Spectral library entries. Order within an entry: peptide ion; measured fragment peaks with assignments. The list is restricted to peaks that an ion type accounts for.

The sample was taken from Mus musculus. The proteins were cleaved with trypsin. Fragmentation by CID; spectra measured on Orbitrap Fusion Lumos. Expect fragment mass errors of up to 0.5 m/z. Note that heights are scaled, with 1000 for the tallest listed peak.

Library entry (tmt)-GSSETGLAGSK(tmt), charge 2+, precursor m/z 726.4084
287.2 (433) <b1>
376.2 (536) <y1>
463.3 (345) <y2>
520.3 (729) <y3>
590.2 (649) <b4>
591.3 (1000) <y4>
663.3 (432) <a5>
673.3 (307) <b5-H2O>
691.3 (334) <b5>
748.4 (324) <b6>
761.4 (309) <y6>
861.5 (366) <b7>
862.5 (975) <y7>
932.4 (425) <b8>
989.5 (294) <b9>
1076.5 (317) <b10>
1148.6 (314) <y10-NH3>
How sure: very high, 99%

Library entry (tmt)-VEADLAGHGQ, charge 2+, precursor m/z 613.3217
329.2 (36) <b1>
341.1 (66) <y3>
398.2 (77) <y4>
451.2 (39) <y5-H2O>
458.3 (53) <b2>
469.2 (52) <y5>
511.9 (618) <b8^2>
540.4 (811) <b9^2>
582.2 (201) <y6>
583.2 (62) <y6+i>
604.5 (1000) <prec-H2O^2>
644.3 (287) <b4>
645.3 (53) <b4+i>
757.4 (123) <b5>
828.4 (272) <b6>
829.4 (60) <b6+i>
885.4 (510) <b7>
886.4 (125) <b7+i>
1022.5 (45) <b8>
How sure: high, 95%

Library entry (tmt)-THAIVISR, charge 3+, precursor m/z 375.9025
175.1 (509) <y1>
234.7 (338) <b2^2>
245.2 (67) <y2-NH3>
262.1 (87) <y2>
270.3 (703) <b3^2>
326.8 (917) <b4^2>
331.2 (393) <b1>
357.2 (54) <y3-H2O>
358.2 (105) <y3-NH3>
450.2 (54) <b2-H2O>
468.3 (466) <b2>
474.2 (1000) <y4>
539.3 (468) <b3>
540.3 (194) <b3+i>
587.4 (233) <y5>
652.3 (50) <b4>
658.4 (52) <y6>
How sure: high, 95%